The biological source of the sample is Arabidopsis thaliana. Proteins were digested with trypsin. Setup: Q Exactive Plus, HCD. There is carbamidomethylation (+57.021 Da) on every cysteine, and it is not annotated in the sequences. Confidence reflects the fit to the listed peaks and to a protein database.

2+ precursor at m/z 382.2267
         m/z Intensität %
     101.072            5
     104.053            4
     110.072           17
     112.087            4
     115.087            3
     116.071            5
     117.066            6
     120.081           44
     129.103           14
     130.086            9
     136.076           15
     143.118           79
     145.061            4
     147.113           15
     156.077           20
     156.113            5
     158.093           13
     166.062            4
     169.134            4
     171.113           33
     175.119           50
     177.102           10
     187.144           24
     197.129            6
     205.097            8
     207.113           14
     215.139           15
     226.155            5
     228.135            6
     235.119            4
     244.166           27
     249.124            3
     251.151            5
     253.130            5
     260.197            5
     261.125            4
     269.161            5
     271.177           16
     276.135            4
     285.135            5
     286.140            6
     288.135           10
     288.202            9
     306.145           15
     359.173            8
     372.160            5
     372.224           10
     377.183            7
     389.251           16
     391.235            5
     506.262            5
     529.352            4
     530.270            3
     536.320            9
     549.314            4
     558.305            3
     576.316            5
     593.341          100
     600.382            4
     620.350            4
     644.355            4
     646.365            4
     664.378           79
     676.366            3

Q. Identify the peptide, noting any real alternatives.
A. {"VAGFTIR": 0.99}

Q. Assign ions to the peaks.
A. imm R-NH3 at 112.087, imm F at 120.081, a2 at 143.118, y1-NH3 at 158.093, b2 at 171.113, y1 at 175.119, int GF-CO at 177.102, int TI-CO at 187.144, int TI-H2O at 197.129, int GF at 205.097, int TI at 215.139, b3 at 228.135, int FT at 249.124, y2-NH3 at 271.177, int AGF at 276.135, int GFT-H2O at 288.135, y2 at 288.202, int GFT at 306.145, y3-NH3 at 372.224, int AGFT at 377.183, y3 at 389.251, y4 at 536.320, y5-NH3 at 576.316, y5 at 593.341, y6-H2O at 646.365, y6 at 664.378

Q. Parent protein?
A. ATP synthase subunit delta, chloroplastic (ATPD, Q9SSS9), residues 195 to 201.

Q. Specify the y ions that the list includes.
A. y1, y2, y3, y4, y5 and y6.

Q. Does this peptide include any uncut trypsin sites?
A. No missed sites.

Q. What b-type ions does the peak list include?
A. b2 and b3.